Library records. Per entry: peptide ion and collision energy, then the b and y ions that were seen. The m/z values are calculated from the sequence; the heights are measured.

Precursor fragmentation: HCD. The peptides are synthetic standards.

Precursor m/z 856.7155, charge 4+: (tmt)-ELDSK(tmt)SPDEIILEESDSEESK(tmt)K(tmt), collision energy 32
359.2128	14	b1
376.2757	26	y1
410.7865	18	y3++
475.3078	19	y4++
516.3105	11	b5++
539.8290	4	y5++
559.8265	27	b6++
583.3451	73	y6++
587.3238	49	b3
640.8585	7	y7++
665.8664	100	b8++
674.3558	2	b4
684.3746	23	y8++
730.3877	56	b9++
733.5336	2	y2
748.8959	25	y9++
786.9297	57	b10++
813.4172	30	y10++
820.5657	5	y3
843.4717	55	b11++
869.9592	44	y11++
900.0138	26	b12++
926.5012	29	y12++
946.5127	62	y19+++
964.5350	21	b13++
983.0433	18	y13++
984.8550	4	y20+++
1016.8621	4	b21+++
1022.5497	12	y21+++
1029.0564	17	b14++
1047.5646	45	y14++
1105.0780	3	y15++
1118.6458	3	b6
1130.0858	27	b16++
1153.6044	17	y16++
1165.6829	4	y6
1173.6018	4	b17++
1197.1204	7	y17++
1238.1232	4	b18++
1302.6444	4	b19++
1367.7418	3	y8
1738.9111	5	y11

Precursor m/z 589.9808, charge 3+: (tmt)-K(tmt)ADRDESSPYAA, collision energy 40
161.0921	52	y2
387.2497	23	b3++
465.3003	10	b4++
522.8137	39	b5++
587.3350	23	b6++
630.8511	29	b7++
674.3671	100	b8++
722.8934	16	b9++
773.4922	15	b3
804.4251	29	b10++

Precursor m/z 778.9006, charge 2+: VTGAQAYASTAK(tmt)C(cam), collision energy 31
179.0485	8	y1
201.1234	10	b2
258.1448	5	b3
329.1819	15	b4
457.2405	12	b5
528.2776	13	b6
536.3064	31	y2
607.3435	37	y3
691.3409	9	b7
708.3912	36	y4
762.3781	5	b8
795.4232	85	y5
866.4603	100	y6
1029.5237	78	y7
1100.5608	50	y8
1228.6194	11	y9

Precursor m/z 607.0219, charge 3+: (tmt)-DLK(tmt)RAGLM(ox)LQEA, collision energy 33
219.0975	17	y2
345.1971	83	b1
347.1561	8	y3
408.2732	8	b3++
486.3238	25	b4++
521.8423	8	b5++
606.8951	50	b7++
680.4128	83	b8++
736.9548	42	b9++
737.9343	33	y11++
800.9841	100	b10++
865.5054	8	b11++

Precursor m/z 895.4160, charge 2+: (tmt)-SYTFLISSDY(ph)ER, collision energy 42
175.1190	100	y1
304.1616	11	y2
317.2022	75	b1
480.2656	47	b2
547.1912	73	y3
581.3132	69	b3
662.2181	6	y4
728.3817	77	b4
749.2502	11	y5
836.2822	23	y6
841.4657	56	b5
949.3663	13	y7
954.5498	12	b6
1041.5818	2	b7
1062.4503	9	y8
1209.5188	8	y9
1243.6407	6	b9
1310.5664	5	y10
1473.6298	2	y11
1615.7130	4	b11